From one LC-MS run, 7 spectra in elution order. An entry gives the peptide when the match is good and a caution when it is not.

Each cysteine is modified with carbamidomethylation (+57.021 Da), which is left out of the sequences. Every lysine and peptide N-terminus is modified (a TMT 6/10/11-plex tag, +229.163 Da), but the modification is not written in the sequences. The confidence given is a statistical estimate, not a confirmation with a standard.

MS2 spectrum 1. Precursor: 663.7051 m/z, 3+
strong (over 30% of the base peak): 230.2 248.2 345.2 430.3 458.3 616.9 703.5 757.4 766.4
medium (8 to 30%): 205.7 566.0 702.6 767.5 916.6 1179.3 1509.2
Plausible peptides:
1. DIPSDTQSPVSTKR (fairly high, 90%)
Fragment annotation: 345.2 (b1), 430.3 (a2), 458.3 (b2), 566.0 (y8(2+)), 616.9 (y9(2+)), 702.6 (y4-18), 703.5 (y4-17), 757.4 (b5), 766.4 (y12(2+)), 916.6 (y6)

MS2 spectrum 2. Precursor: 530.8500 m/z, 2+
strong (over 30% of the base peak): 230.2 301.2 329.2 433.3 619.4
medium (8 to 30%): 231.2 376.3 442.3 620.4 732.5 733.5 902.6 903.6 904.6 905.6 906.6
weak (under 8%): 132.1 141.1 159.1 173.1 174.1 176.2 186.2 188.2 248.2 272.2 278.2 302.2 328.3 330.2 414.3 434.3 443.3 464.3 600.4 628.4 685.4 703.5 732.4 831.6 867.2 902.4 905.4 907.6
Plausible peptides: unassigned

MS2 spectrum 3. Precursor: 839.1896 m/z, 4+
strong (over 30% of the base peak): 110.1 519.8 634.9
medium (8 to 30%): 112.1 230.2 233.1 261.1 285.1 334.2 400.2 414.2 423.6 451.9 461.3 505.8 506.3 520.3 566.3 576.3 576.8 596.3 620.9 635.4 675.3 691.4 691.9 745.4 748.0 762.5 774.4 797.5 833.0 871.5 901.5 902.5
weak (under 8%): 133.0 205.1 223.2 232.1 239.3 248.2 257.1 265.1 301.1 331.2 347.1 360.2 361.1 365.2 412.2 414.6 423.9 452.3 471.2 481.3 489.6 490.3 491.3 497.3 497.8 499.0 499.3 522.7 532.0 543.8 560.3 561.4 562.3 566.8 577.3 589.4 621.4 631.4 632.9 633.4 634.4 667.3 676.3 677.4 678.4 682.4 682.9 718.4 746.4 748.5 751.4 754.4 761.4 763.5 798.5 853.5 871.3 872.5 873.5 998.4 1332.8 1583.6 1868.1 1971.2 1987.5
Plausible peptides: no peptide assigned

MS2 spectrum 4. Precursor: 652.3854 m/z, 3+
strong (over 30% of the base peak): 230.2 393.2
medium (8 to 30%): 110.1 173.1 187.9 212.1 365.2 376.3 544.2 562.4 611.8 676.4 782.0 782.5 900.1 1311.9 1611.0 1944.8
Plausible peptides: unassigned

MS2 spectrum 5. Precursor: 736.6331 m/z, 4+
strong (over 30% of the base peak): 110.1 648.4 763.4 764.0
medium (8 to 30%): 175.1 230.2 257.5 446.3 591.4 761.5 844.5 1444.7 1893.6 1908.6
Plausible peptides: no reliable match

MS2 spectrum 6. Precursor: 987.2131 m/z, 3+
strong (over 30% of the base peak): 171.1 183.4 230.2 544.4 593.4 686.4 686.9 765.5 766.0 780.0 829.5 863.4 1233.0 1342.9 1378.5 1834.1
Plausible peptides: unidentified

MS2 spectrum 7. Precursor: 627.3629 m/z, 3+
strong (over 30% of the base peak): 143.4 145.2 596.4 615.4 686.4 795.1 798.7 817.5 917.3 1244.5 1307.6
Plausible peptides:
1. NAAEAMLLQLGYK (fairly high, 90%)
Fragment annotation: 596.4 (y3), 615.4 (b4), 686.4 (b5), 817.5 (b6)

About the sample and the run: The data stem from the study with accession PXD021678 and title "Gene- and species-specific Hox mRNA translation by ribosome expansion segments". The sample originates from Mus musculus. Enzyme used for proteolysis: trypsin. Instrument = LTQ Orbitrap Elite; fragmentation = HCD. The fragment scans are low resolution (about ±0.5 m/z).